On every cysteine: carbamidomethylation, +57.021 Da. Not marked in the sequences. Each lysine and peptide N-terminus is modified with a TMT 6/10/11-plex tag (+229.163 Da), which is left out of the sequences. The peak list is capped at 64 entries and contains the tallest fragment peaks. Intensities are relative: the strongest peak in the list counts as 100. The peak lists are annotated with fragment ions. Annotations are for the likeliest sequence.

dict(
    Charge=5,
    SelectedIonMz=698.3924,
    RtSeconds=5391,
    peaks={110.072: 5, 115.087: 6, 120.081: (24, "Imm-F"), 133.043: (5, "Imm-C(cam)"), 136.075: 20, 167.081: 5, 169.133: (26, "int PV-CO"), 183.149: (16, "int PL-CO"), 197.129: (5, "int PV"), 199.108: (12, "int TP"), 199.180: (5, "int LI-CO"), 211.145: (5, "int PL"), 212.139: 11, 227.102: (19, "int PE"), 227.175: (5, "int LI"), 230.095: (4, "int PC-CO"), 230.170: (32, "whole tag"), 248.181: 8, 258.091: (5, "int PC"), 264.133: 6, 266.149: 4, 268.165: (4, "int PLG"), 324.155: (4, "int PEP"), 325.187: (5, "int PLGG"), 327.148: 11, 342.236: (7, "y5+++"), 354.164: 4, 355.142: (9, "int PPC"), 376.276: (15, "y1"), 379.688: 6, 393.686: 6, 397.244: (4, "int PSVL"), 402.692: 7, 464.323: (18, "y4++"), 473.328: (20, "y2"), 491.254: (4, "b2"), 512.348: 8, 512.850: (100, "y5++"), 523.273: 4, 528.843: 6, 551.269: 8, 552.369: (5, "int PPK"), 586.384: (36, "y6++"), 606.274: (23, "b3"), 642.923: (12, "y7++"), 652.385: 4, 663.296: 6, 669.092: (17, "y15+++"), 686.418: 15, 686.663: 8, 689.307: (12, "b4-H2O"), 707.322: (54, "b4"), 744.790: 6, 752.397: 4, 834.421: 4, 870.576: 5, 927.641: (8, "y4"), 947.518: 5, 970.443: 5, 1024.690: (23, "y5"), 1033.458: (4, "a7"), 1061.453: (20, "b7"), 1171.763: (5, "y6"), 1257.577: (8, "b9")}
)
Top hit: CTDTPPCPVPEPLGGPSVLIFPPKPK
Certainty: strong, 90%
Molecular formula: C152[13C]12H262N33[15N]3O42S2
Monoisotopic mass: 3486.9227 Da

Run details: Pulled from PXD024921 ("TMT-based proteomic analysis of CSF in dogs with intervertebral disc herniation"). The sample was taken from Canis lupus familiaris. Experimental condition: material: cerebrospinal fluid; multiplexed groups: intervertebral disc herniation and healthy control, with pooled internal standard. Proteins were cut into peptides with trypsin. Instrument: Q Exactive Plus.